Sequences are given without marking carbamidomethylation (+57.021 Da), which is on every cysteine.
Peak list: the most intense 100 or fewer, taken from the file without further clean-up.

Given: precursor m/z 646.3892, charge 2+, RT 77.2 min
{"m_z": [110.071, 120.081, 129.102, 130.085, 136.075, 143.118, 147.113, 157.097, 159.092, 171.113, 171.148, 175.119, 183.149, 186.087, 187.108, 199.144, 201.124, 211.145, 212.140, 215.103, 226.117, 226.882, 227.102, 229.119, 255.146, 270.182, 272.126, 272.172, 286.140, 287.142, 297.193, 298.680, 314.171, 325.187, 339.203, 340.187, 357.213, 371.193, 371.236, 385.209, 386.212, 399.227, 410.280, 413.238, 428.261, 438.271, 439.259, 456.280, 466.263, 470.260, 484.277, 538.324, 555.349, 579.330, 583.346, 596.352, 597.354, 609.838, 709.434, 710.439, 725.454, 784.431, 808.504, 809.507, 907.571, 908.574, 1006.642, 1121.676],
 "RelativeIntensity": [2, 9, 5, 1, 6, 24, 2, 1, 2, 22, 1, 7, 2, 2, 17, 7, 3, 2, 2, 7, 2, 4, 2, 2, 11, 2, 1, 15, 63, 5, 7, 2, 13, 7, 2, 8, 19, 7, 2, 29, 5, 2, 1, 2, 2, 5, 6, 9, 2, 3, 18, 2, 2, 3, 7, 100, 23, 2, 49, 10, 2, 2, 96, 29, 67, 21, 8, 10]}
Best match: GIDVVVIPAGVPR, probability 0.99
Monoisotopic mass: 1290.7660 Da; Precursor mass error: -1.6 ppm; Bond coverage: 10 of 12; Protein match: malate dehydrogenase (LOC101248141, A0A3Q7J3Q3); Residues: 161-173; Species: Solanum lycopersicum; Neutral mass: 1290.764 Da
Annotation: 596.352 y6, 808.504 y8, 907.571 y9, 286.140 b3, 709.434 y7, 809.507 y8 iso1, 385.209 b4, 143.118 a2, 597.354 y6 iso1, 171.113 b2, 908.574 y9 iso1, 357.213 a4, 484.277 b5, 187.108 DV-28 internal, 272.172 y2, 314.171 DVV internal, 255.146 y2-17, 1121.676 y11, 710.439 y7 iso1, 456.280 a5, 1006.642 y10, 199.144 VV internal, 215.103 DV internal, 175.119 y1, 325.187 PAGV internal, 583.346 b6, 129.102 GV-28 internal, 386.212 b4 iso1, 287.142 b3 iso1, 579.330 y6-17, 201.124 ID-28 internal, 298.680 y6^2, 413.238 DVVV internal, 339.203 IPAG internal, 229.119 ID internal, 211.145 IP internal, 428.261 y4, 466.263 b5-18, 183.149 IP-28 internal, 555.349 a6, 371.236 y3, 226.117 PAG internal, 157.097 GV internal, 171.148 VV-28 internal

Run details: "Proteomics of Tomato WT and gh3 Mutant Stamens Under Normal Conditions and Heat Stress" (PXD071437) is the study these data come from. Organism of origin: Solanum lycopersicum. Experimental condition: strain: Micro-Tom; material: stamens from 10 mm floral buds. The proteins underwent trypsin digestion. Which instrument? Q Exactive.